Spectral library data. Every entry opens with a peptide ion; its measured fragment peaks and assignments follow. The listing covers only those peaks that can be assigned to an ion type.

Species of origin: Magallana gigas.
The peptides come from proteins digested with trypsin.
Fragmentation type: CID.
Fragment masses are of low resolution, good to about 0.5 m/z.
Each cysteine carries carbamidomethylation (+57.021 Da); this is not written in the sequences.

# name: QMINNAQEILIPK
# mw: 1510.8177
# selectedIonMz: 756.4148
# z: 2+
"Ion m/z","relative abundance","annotation"
"244.17","9","y(2)"
"357.29","4","y(3)"
"654.28","3","b(6)-H2O"
"655.34","6","b(6)-NH3"
"656.44","2","b(6)-NH3 isotope"
"712.40","2","y(6)"
"747.58","100","parent-H2O 2+"
"840.47","3","y(7)"
"1138.43","8","b(10)-NH3"
"1139.50","10","y(10)"
"1140.56","5","y(10) isotope"
"1155.56","3","b(10)"
"1156.60","2","b(10) isotope"
"1250.44","2","b(11)-H2O"
"1251.57","11","b(11)-NH3"
"1268.58","11","b(11)"
"1269.61","7","b(11) isotope"
$$$$
Certainty: 99%

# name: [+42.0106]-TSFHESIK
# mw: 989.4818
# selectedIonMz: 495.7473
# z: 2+
"Ion m/z","relative abundance","annotation"
"213.05","3","b(2)-H2O"
"347.24","7","y(3)"
"360.18","2","b(3)-H2O"
"380.86","9","y(6) 2+"
"424.37","49","y(7) 2+"
"458.17","2","y(4)-H2O"
"476.25","11","y(4)"
"486.78","100","parent-H2O 2+"
"515.18","4","b(4)"
"613.33","22","y(5)"
"614.28","6","y(5) isotope"
"644.22","6","b(5)"
"731.25","4","b(6)"
"732.24","2","b(6) isotope"
"760.34","7","y(6)"
"761.35","3","y(6) isotope"
"826.34","9","b(7)-H2O"
"827.30","4","b(7)-H2O isotope"
"844.37","4","b(7)"
"847.39","9","y(7)"
"848.40","4","y(7) isotope"
$$$$
Certainty: 99%

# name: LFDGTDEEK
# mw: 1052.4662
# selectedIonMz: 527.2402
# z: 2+
"Ion m/z","relative abundance","annotation"
"233.17","24","a(2)"
"261.22","17","b(2)"
"376.25","7","b(3)"
"518.38","63","parent-H2O 2+"
"520.42","44","y(4)"
"649.46","5","b(6)"
"678.25","12","y(6)"
"775.26","6","y(7)-H2O"
"778.34","6","b(7)"
"793.30","100","y(7)"
"794.26","15","y(7) isotope"
"940.35","9","y(8)"
$$$$
Certainty: 98%

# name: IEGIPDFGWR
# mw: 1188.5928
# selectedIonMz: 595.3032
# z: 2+
"Ion m/z","relative abundance","annotation"
"215.22","3","a(2)"
"243.19","7","b(2)"
"300.28","10","b(3)"
"385.38","26","a(4)"
"413.35","20","b(4)"
"418.29","4","y(3)"
"565.42","5","y(4)"
"586.55","20","parent-H2O 2+"
"777.43","100","y(6)"
"778.44","11","y(6) isotope"
"947.49","12","y(8)"
$$$$
Certainty: 95%